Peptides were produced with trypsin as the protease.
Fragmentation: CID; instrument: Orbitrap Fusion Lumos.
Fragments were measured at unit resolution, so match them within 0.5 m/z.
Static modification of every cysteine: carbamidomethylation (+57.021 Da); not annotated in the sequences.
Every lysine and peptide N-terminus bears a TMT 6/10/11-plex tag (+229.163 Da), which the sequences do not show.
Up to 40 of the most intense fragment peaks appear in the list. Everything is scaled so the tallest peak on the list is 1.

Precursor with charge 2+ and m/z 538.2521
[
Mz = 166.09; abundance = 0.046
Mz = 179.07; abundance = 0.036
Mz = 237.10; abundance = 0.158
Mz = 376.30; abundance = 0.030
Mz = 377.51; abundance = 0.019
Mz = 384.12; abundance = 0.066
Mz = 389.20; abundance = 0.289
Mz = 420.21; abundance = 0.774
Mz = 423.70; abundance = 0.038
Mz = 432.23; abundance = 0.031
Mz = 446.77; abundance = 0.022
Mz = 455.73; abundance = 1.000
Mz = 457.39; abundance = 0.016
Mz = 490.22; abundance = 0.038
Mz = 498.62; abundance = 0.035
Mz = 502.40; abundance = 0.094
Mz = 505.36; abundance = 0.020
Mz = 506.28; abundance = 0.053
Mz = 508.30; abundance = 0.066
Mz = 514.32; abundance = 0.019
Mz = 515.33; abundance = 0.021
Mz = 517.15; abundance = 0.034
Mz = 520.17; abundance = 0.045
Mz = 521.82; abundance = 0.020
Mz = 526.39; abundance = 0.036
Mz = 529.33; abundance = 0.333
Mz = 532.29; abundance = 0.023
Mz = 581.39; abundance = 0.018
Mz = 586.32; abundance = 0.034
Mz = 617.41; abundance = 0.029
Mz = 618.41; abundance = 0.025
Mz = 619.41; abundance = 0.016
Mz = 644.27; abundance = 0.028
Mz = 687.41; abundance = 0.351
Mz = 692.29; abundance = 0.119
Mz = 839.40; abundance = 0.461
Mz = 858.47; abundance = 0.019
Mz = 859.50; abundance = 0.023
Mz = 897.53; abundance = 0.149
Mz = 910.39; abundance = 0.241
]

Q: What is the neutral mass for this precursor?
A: 1074.490 Da, calculated as (m/z − 1.00728) × 2.

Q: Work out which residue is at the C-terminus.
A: Phenylalanine, written F.

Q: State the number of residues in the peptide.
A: 7 amino acid residues.

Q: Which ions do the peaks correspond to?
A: 166.09 = y1 +F; 237.10 = y2 +A; 384.12 = y3 +M[+15.9949]; 644.27 = y5 +PY; 432.23 = b2 +DS; 692.29 = b4 +PY; 839.40 = b5 +M[+15.9949]; 910.39 = b6 +A

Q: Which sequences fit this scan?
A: DSPYM[+15.9949]AF [99%]

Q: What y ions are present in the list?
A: y1, y2, y3 and y5.

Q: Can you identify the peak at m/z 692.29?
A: m/z 692.29 is b4: the first 4 residues (DSPY), charge 1+.

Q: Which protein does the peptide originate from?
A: Filamin-B (FLNB, O75369), residues 629 to 635.